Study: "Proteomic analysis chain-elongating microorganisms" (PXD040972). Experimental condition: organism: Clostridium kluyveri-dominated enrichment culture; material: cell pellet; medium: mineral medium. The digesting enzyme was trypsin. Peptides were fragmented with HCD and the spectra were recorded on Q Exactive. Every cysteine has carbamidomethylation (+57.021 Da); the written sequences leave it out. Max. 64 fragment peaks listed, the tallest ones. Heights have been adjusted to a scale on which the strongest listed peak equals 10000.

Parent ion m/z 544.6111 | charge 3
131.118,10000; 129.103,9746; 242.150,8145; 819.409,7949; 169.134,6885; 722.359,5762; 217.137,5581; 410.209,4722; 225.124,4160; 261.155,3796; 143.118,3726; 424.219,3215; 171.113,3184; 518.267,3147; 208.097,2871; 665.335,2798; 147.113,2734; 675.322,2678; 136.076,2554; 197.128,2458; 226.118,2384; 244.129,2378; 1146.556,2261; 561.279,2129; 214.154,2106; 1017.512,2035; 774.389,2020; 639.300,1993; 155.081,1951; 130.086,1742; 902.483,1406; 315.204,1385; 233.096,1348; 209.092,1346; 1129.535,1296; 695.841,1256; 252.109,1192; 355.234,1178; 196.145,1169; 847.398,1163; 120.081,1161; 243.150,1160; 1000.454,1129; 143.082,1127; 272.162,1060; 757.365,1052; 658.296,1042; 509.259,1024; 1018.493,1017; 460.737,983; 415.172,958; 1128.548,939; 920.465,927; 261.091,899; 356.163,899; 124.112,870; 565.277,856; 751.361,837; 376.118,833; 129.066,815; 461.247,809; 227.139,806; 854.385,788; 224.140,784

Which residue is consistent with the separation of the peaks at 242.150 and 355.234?
Between the peaks lies a gap of 113.084, matching leucine or isoleucine (L/I), for which the residue mass is 113.084.

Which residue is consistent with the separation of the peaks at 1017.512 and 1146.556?
Spacing 129.044 -> glutamate (E), residue mass 129.043.

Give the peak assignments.
147.113 y1
261.155 y2
424.219 y3
561.279 y4
675.322 y5
774.389 y6
902.483 y7
1017.512 y8
509.259 y8²⁺
1146.556 y9
639.300 y10²⁺
695.841 y11²⁺
242.150 b2
355.234 b3
129.103 y1-H2O
130.086 y1-NH3
244.129 y2-NH3
658.296 y5-NH3
757.365 y6-NH3
1128.548 y9-H2O
1129.535 y9-NH3
751.361 y12-NH3²⁺
224.140 b2-H2O
225.124 b2-NH3
214.154 a2
376.118 internal-MED
415.172 internal-NHY
136.076 immonium Y

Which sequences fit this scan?
LQLMEDKVNHYNK
Est. probability: 99%
Alternative assignments: none